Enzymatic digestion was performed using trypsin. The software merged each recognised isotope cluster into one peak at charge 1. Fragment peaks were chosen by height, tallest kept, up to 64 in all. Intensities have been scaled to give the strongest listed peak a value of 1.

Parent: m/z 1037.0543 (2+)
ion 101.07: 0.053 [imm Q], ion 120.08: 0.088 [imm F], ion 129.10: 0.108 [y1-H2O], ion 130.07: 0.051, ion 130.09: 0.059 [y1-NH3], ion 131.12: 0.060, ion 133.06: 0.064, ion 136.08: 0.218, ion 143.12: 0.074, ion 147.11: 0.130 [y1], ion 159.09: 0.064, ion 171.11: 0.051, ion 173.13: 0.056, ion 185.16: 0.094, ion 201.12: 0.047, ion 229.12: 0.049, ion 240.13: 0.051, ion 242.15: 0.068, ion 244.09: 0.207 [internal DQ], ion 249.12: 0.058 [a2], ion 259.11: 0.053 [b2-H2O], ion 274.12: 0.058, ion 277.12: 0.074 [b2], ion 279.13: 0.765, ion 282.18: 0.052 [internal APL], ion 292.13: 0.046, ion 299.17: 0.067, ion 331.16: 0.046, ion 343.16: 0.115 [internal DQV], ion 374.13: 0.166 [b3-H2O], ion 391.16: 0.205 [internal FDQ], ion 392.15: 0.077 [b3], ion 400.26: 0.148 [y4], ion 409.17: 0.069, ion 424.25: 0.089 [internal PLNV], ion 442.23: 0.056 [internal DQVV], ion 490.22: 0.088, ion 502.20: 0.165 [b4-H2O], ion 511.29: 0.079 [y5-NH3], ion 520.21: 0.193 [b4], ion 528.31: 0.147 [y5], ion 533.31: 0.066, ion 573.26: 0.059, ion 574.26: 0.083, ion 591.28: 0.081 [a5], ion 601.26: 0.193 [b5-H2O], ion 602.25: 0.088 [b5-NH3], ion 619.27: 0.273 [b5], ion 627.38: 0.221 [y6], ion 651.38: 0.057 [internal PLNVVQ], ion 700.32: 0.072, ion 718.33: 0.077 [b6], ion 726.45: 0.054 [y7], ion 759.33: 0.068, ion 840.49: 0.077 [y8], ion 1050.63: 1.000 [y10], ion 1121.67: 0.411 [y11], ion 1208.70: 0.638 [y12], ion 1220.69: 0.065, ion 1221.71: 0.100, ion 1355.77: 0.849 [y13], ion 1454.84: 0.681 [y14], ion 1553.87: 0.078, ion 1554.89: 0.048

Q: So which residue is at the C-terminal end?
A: K = lysine.

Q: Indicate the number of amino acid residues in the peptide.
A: 19 residues long.

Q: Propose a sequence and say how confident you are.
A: EFDQVVFSAPLNVVQGPVK
Reliability: high

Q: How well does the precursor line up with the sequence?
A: The calculated m/z comes out at 1037.0544, for an error of -0.1 ppm.

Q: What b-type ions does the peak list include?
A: b2, b3, b4, b5 and b6.

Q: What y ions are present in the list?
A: y1, y4, y5, y6, y7, y8, y10, y11, y12, y13 and y14.